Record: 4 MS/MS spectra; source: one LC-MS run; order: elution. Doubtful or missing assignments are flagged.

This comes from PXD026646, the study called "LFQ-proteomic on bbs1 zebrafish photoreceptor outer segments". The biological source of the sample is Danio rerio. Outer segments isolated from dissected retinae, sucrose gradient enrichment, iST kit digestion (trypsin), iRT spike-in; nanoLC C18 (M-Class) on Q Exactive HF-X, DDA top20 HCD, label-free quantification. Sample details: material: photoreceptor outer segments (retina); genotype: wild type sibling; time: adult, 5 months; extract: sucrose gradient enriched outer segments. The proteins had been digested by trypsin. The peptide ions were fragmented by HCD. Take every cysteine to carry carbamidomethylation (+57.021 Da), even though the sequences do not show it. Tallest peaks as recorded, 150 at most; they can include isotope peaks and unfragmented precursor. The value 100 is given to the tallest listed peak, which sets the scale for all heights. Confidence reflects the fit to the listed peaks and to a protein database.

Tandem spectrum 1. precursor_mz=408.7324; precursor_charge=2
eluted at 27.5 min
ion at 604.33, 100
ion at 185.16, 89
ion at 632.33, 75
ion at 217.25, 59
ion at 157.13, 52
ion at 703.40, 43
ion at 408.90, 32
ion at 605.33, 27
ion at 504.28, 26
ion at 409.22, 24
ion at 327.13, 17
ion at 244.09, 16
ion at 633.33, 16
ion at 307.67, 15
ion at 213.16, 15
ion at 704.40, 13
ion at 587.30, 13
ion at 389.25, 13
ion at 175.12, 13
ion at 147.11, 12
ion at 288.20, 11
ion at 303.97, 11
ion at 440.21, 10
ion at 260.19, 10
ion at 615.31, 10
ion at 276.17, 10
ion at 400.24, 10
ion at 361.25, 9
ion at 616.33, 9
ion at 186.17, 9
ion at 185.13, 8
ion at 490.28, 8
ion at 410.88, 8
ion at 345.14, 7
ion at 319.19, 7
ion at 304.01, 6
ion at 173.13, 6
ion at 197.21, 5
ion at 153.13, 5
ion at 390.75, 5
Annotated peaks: {"632.33": "y5", "157.13": "a2", "504.28": "y4", "633.33": "y5 M+1", "307.67": "y5-H2O^2+", "389.25": "y3", "175.12": "y1", "615.31": "y5-NH3", "276.17": "y2", "185.13": "b2"}
Matches:
1. AIQDITR: 85%
Modifications: none
Molecular formula: C34H61N11O12
Mass error: +0.2 ppm
Backbone bonds with an ion: 5 of 6
Stretches of unproven order: A1-I2

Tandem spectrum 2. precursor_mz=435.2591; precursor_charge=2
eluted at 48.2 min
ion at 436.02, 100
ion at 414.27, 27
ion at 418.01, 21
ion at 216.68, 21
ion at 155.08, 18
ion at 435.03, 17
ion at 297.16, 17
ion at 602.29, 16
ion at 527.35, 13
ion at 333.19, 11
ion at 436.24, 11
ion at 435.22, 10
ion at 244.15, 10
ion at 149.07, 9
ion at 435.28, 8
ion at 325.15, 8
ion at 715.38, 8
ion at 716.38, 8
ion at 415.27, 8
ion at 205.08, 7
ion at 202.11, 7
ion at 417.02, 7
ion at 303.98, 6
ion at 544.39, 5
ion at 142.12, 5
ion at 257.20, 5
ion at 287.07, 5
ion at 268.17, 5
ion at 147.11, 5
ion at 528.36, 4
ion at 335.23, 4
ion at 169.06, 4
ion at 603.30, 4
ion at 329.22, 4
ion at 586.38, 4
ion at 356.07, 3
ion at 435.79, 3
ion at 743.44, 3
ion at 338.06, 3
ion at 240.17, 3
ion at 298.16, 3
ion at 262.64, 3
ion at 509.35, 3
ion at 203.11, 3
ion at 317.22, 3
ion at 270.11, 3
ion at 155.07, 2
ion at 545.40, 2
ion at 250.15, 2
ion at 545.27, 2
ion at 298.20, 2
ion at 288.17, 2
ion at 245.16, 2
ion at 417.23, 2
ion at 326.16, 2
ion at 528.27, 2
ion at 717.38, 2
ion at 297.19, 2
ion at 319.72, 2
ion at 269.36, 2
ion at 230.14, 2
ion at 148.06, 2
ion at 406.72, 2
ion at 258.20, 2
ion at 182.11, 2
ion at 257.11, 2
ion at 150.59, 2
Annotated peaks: nothing assigned
Matches: no peptide assigned

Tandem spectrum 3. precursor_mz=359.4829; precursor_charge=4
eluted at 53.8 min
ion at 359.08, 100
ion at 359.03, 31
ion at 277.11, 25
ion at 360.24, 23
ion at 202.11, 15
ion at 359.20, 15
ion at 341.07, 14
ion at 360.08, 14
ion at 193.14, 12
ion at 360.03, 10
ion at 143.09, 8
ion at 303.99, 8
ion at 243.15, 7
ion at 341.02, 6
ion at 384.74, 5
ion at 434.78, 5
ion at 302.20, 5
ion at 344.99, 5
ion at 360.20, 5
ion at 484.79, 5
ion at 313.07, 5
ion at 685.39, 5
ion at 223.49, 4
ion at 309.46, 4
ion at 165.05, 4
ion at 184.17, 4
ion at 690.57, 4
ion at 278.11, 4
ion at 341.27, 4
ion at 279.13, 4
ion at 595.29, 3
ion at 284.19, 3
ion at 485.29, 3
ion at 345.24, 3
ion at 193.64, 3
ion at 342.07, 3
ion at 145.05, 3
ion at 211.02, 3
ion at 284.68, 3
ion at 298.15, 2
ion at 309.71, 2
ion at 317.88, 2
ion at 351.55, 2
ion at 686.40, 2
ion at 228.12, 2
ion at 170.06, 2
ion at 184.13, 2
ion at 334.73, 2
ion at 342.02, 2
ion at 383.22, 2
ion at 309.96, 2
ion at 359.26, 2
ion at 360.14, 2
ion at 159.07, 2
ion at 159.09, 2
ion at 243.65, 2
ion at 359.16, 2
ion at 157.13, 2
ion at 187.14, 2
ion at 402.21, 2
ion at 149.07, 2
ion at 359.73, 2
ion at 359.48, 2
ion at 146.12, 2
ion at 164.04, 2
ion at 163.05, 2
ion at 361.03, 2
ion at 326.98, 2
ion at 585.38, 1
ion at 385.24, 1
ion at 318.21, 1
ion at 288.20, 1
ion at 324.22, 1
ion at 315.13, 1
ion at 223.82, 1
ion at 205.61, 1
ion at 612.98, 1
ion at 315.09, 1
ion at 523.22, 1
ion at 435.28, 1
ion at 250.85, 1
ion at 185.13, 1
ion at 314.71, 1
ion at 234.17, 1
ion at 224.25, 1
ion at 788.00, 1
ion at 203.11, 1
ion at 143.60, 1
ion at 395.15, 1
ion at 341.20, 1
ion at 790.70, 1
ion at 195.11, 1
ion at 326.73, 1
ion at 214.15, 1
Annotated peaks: nothing assigned
Matches: none found

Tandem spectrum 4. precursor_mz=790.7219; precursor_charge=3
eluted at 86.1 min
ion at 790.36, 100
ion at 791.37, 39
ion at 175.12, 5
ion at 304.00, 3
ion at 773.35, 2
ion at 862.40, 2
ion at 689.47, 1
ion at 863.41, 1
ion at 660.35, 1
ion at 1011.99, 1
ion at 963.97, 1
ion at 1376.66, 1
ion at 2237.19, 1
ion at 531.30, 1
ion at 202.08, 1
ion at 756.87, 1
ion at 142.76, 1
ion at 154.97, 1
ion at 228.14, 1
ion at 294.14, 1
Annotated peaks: nothing assigned
Matches: unknown